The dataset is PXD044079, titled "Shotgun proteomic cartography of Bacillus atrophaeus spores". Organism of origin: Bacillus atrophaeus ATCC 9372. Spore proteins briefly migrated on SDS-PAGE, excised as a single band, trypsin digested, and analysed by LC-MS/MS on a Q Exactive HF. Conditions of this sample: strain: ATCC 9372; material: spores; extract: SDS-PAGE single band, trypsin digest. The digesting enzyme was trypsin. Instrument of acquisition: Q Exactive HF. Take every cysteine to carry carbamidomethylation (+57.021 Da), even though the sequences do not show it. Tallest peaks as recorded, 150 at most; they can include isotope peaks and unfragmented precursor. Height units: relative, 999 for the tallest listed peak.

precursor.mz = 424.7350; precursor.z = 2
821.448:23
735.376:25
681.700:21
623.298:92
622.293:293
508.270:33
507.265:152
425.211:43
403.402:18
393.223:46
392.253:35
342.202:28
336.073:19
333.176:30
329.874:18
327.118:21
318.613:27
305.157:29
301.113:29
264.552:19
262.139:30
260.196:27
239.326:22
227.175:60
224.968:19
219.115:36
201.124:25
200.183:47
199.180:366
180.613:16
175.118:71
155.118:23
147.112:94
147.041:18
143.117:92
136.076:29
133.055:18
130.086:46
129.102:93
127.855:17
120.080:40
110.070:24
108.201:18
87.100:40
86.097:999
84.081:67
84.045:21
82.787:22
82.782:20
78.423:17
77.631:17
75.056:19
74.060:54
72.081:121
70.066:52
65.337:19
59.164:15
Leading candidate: LLDNAFR - 99%
Modified residues: none; Molecular formula: C38H61N11O11; Calculated mass: 847.4552 Da; Error: +0.3 ppm; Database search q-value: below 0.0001; Species: Bacillus atrophaeus; Measured neutral mass: 847.455 Da; Order not fixed by the main ion series: A5-F6
Peak labels:
| m/z | ion |
|---|---|
| 175.118 | y1 |
| 393.223 | y3 |
| 507.265 | y4 |
| 622.293 | y5 |
| 735.376 | y6 |
| 227.175 | b2 |
| 342.202 | b3 |
| 305.157 | y2-NH3 |
| 199.180 | a2 |
| 301.113 | internal-DNA |
| 86.097 | imm. L/I |
| 120.080 | imm. F |
| 87.100 | imm. L/I iso1 |
| 200.183 | a2 iso1 |
| 508.270 | y4 iso1 |
| 623.298 | y5 iso1 |